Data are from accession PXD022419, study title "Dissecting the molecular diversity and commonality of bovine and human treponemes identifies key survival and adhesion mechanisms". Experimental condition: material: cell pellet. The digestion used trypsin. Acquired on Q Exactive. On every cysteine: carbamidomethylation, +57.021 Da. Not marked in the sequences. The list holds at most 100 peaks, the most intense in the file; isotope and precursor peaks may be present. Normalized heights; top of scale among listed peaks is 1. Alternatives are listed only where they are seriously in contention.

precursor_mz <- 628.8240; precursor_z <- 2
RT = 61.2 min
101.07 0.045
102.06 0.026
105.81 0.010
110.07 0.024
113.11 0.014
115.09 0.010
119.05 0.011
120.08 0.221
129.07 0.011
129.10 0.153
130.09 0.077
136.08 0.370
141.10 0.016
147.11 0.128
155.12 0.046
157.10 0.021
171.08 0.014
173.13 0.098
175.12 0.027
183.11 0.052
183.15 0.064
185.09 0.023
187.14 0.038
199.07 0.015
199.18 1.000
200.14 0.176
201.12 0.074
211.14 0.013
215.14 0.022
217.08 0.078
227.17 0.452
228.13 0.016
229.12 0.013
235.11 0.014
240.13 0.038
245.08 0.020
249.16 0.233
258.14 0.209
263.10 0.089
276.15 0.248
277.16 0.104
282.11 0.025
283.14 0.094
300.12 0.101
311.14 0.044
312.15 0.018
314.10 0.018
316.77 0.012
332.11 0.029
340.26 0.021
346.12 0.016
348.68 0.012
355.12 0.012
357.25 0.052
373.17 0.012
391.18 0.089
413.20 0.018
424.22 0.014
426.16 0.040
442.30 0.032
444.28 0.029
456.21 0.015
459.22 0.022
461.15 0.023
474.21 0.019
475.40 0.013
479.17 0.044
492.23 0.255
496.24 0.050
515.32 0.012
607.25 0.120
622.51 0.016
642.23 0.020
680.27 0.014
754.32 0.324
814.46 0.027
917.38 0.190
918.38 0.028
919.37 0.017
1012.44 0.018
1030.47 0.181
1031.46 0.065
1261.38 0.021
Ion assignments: 102.06 -> immonium E, 120.08 -> immonium F, 129.10 -> y1-H2O, 130.09 -> y1-NH3, 136.08 -> immonium Y, 147.11 -> y1, 199.07 -> int DT-H2O, 199.18 -> a2, 217.08 -> int DT, 227.17 -> b2, 235.11 -> int FD-CO, 245.08 -> int DE, 249.16 -> int LY-CO, 258.14 -> y2-H2O, 263.10 -> int FD, 276.15 -> y2, 277.16 -> int LY, 283.14 -> int YF-CO, 311.14 -> int YF, 314.10 -> int DTD-H2O, 332.11 -> int DTD, 340.26 -> b3, 346.12 -> int TDE, 373.17 -> y3-H2O, 391.18 -> y3, 424.22 -> int LYF, 426.16 -> int YFD, 474.21 -> y4-H2O, 479.17 -> int FDTD, 492.23 -> y4, 607.25 -> y5, 754.32 -> y6, 917.38 -> y7, 918.38 -> y7 13C, 1030.47 -> y8
Interpretation: LILYFDTDEK
Confidence: high
Theoretical neutral mass: 1255.6336 Da
Precursor mass error: -0.1 ppm
Matched intensity: 77%
Cleavages seen: 8 of 9
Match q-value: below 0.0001
From protein: FeS assembly protein SufD (HMPREF9195_01179, A0AA87TEX4)
Position in protein: 165-174